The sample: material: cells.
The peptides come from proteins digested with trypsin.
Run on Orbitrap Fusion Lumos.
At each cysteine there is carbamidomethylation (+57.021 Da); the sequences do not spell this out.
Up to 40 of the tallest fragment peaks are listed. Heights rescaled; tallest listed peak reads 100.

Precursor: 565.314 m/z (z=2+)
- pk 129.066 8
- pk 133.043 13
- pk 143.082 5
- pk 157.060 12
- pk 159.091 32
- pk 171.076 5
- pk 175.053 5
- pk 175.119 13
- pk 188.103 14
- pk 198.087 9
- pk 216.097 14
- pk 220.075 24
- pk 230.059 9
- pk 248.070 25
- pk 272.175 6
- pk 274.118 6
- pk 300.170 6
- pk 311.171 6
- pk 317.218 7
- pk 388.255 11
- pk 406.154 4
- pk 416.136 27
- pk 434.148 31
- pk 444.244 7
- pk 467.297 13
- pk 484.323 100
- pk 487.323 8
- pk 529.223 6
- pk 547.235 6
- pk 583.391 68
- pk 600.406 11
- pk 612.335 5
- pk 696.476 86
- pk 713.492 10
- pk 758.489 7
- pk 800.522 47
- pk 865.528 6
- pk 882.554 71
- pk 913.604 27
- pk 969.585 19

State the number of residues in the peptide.
It contains 9 residues.

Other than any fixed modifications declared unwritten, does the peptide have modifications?
Modifications to report: none.

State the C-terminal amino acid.
Arginine (R).

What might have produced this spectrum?
CSWLVPLVR, very high, 99%

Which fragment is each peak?
a1 (133.043); W immonium (159.091); y1 (175.119); a2 (220.075); b2-H2O (230.059); b2 (248.070); internal WL-CO (272.175); internal SW (274.118); internal WL (300.170); a3 (406.154); b3-H2O (416.136); b3 (434.148); y4-NH3 (467.297); y4 (484.323); b4-H2O (529.223); b4 (547.235); y5 (583.391); y6 (696.476); y7-NH3 (865.528); y7 (882.554); y8 (969.585)

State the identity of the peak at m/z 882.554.
The ion y7 gives the peak at m/z 882.554; it corresponds to the last 7 residues (WLVPLVR), charge 1+.